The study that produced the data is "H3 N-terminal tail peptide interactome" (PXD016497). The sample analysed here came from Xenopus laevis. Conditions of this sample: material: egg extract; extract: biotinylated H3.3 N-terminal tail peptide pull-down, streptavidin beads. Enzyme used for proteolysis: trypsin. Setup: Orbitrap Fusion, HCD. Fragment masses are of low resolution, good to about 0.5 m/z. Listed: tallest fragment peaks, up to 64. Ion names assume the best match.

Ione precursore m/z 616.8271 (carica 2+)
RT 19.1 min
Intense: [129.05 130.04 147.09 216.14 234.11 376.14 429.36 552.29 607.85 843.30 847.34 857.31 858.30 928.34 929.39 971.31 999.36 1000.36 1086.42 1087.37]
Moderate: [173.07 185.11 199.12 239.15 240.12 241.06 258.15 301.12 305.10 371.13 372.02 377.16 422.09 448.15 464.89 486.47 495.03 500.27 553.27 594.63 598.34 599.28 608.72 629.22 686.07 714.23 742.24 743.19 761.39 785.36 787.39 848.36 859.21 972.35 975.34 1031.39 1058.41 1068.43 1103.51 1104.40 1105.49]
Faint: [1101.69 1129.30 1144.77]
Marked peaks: {"y1": 147.09, "y2": 234.11, "y3": 305.10, "y4": 376.14, "y9": 975.34, "b2": 258.15, "b3": 371.13, "b4": 500.27, "b5": 629.22, "b6": 742.24, "b7": 857.31, "b7^2": 429.36, "b8": 928.34, "b8^2": 464.89, "b9": 999.36, "b10": 1086.42, "y1-H2O": 129.05, "b2-H2O": 240.12, "b2-NH3": 241.06, "b10-H2O": 1068.43, "a6": 714.23, "a10": 1058.41, "precursor-H2O^2": 607.85, "y4 M+1": 377.16, "b6 M+1": 743.19, "b7 M+1": 858.30, "b8 M+1": 929.39, "b9 M+1": 1000.36, "b10 M+1": 1087.37}
First choice: TRLEELDAASK
Probability correct: 0.99
PTMs: none; Chemical formula: C51H89N15O20; Calculated monoisotopic mass: 1231.6408 Da; Precursor error: -1.0 ppm; Explained intensity: 65%; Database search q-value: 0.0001; Precursor neutral mass: 1231.640 Da; Order not fixed by the main ion series: T1-R2